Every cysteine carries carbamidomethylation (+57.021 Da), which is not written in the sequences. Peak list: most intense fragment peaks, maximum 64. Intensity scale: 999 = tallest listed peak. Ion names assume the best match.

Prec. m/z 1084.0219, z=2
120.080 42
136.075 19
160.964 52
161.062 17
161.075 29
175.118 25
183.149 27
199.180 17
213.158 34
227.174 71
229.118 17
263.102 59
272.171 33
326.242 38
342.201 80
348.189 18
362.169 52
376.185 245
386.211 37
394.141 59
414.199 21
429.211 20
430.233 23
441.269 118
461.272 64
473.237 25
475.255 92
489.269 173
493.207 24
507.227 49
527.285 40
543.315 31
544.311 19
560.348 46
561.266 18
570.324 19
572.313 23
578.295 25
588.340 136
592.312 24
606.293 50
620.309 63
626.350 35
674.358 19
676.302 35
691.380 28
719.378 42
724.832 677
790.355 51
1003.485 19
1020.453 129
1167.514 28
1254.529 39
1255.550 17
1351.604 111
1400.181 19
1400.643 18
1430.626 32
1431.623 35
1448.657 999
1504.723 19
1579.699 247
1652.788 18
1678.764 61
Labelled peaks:
m/z 175.118: y1
m/z 272.171: y2
m/z 386.211: y3
m/z 1020.453: y9
m/z 1167.514: y10
m/z 1351.604: y12
m/z 676.302: y12(2+)
m/z 1448.657: y13
m/z 724.832: y13(2+)
m/z 1579.699: y14
m/z 790.355: y14(2+)
m/z 1678.764: y15
m/z 263.102: b2
m/z 376.185: b3
m/z 489.269: b4
m/z 588.340: b5
m/z 719.378: b6
m/z 1652.788: b15
m/z 1431.623: y13-17
m/z 570.324: b5-18
m/z 348.189: a3
m/z 461.272: a4
m/z 691.380: a6
m/z 199.180: internal-LL-28
m/z 213.158: internal-LV
m/z 227.174: internal-LL
m/z 229.118: internal-DL
m/z 326.242: internal-LLV
m/z 342.201: internal-DLL
m/z 429.211: internal-PPSF
m/z 441.269: internal-DLLV
m/z 120.080: immonium F
m/z 136.075: immonium Y
Putative peptide: FDLLVMPPSFPYGGMENPR
Certainty: very strong
Modified residues: none
Theoretical neutral mass: 2166.0278 Da
Matched intensity: 78%
Bond coverage: 12 of 18
Residues the ladder does not order: F1-D2, P8-S9, P11-M15

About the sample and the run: The sample analysed here came from Marchantia polymorpha. Recorded for this sample: run type: fraction series; material: thallus with rhizoids; pooled conditions: Tak-1, Tak-2, Mpfer-1, Mpmri-1; extract: strong cation exchange fractionation; fraction: SCX fraction 8. Digestion of the proteins employed trypsin. Spectra were recorded on Q Exactive Plus using HCD fragmentation.